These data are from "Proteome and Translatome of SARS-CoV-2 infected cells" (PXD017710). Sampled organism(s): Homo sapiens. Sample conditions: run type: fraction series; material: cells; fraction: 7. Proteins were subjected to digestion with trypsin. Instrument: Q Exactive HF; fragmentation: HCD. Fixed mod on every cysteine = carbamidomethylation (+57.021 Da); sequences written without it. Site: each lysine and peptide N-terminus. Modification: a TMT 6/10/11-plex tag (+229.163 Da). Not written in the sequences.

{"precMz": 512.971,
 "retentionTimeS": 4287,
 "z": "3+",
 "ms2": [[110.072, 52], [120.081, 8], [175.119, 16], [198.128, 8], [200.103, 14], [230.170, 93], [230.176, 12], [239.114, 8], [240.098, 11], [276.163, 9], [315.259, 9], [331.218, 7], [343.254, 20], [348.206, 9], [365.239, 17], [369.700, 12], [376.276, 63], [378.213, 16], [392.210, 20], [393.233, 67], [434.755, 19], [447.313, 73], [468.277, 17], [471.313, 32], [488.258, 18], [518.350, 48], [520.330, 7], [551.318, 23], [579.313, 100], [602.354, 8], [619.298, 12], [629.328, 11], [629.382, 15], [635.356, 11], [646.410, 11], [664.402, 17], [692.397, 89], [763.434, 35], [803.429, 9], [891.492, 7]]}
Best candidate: YWLAQQAAK [0.99]
Theoretical neutral mass: 1535.8866 Da | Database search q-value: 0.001 | Protein: Large ribosomal subunit protein bL9m (MRPL9, Q9BYD2) | Location: 250-258 | Organism: Homo sapiens
Ions assigned: [(200.103, "int(AQ)"), (230.170, "intact tag"), (365.239, "a(1)"), (376.276, "y(1)"), (393.233, "b(1)"), (447.313, "y(2)"), (518.350, "y(3)"), (551.318, "a(2)"), (579.313, "b(2)"), (629.382, "y(4)-NH3"), (646.410, "y(4)"), (664.402, "a(3)"), (692.397, "b(3)"), (763.434, "b(4)"), (891.492, "b(5)")]